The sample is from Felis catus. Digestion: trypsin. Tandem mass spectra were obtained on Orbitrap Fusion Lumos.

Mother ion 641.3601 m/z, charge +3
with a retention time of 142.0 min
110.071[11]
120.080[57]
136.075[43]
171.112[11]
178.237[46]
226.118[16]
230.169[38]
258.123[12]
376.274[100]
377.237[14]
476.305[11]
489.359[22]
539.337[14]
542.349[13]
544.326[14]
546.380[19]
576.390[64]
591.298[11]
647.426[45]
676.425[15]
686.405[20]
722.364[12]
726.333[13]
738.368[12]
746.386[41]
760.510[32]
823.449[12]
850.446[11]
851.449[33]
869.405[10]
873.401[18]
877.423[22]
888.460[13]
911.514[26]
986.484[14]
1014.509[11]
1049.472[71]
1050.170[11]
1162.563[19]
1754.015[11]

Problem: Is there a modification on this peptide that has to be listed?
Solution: Yes, the peptide has a TMT 6/10/11-plex tag on the N-terminus and a TMT 6/10/11-plex tag on K14.

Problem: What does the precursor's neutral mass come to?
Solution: Applying (m/z − 1.00728) × 3 yields 1921.058 Da.

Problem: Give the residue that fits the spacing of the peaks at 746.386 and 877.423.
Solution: Observed 131.037, residue mass 131.040, matched to methionine (M).

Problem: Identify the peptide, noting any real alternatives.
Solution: [TMT6plex]-SLNSDMDGILASLK[TMT6plex] (0.99)

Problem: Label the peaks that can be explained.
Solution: int GI 171.112 | whole tag 230.169 | y1 376.274 | y2 489.359 | b3 544.326 | y3 576.390 | y4 647.426 | b5 746.386 | y5 760.510 | b6 877.423 | b8 1049.472 | b9 1162.563

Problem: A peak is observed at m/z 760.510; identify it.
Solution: m/z 760.510 is assigned as y5, that is, the last 5 residues (LASLK), charge 1+.